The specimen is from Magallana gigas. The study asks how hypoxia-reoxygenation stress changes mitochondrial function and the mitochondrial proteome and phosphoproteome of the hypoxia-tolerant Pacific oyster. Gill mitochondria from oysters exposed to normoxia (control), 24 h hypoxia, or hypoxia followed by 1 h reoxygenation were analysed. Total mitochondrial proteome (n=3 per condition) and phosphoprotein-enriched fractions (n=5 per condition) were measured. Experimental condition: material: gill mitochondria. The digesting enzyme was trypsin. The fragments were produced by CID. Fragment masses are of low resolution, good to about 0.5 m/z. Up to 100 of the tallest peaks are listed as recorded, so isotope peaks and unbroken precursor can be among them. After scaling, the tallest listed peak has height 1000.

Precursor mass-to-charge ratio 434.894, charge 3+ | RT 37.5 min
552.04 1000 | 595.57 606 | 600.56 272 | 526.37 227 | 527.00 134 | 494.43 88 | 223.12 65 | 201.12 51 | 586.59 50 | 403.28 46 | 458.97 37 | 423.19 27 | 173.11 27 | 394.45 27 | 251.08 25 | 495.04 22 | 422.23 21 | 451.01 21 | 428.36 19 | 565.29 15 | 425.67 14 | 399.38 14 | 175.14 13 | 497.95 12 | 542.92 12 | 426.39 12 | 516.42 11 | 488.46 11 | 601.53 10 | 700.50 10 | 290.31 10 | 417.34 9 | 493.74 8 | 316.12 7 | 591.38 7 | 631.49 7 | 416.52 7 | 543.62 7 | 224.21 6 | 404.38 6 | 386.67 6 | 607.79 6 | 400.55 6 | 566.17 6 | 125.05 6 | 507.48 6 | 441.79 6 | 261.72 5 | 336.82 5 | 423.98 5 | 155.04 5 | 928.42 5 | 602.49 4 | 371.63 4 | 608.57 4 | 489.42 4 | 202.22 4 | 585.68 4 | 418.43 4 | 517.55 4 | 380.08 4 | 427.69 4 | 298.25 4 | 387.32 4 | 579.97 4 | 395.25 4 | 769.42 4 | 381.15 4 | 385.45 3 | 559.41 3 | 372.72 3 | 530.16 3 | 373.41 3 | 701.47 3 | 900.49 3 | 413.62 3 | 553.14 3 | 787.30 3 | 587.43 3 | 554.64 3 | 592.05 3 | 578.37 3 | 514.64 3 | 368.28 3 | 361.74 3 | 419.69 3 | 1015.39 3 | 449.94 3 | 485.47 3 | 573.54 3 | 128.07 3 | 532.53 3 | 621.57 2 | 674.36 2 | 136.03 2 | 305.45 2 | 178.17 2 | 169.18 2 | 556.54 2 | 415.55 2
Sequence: LSDAERDLIDR
P(correct): 0.99
Could also be: none found
PTMs: none; Calculated mass: 1301.6575 Da; Explained intensity: 59%; Bonds covered: 5 of 10; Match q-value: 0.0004; Stretches of unproven order: E5-L8, I9-R11
Identified fragments: 173.11 = a2, 201.12 = b2, 403.28 = y3, 404.38 = y3 M+1, 451.01 = b8(2+), 458.97 = y7(2+), 494.43 = y8(2+), 552.04 = y9(2+), 595.57 = y10(2+)